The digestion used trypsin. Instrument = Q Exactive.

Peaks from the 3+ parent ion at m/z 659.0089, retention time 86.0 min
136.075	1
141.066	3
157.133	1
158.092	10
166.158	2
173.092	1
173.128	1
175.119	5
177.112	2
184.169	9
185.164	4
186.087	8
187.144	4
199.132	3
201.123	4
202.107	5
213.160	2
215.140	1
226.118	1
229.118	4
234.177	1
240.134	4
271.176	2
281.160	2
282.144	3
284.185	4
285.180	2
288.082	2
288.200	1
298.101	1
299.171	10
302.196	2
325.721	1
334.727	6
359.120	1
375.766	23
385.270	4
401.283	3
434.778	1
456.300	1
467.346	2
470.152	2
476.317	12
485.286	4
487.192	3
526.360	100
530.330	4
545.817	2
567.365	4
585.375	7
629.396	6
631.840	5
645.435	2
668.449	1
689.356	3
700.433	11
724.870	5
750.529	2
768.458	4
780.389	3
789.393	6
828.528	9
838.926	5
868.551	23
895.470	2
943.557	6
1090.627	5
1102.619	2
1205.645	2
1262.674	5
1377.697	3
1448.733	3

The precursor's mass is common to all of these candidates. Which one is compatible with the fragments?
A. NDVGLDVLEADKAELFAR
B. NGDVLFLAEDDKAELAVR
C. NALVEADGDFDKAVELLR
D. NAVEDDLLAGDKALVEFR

C

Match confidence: very strong, 99%
Peak assignments: y6 = 700.433, a2 = 158.092, b3 = 299.171, y7 = 828.528, b2 = 186.087, y14^2+ = 789.393, y8 = 943.557, y5 = 629.396, y13^2+ = 724.870, y9 = 1090.627, y1 = 175.119, y15^2+ = 838.926, y11^2+ = 631.840, y11 = 1262.674, y4 = 530.330, y12 = 1377.697, y3 = 401.283, y12^2+ = 689.356, y14-H2O^2+ = 780.389, y13 = 1448.733, b3-NH3 = 282.144, int. DGD = 288.082, b3-H2O = 281.160, a3 = 271.176, y16^2+ = 895.470, y10 = 1205.645, y9^2+ = 545.817, int. ADGD = 359.120, y2 = 288.200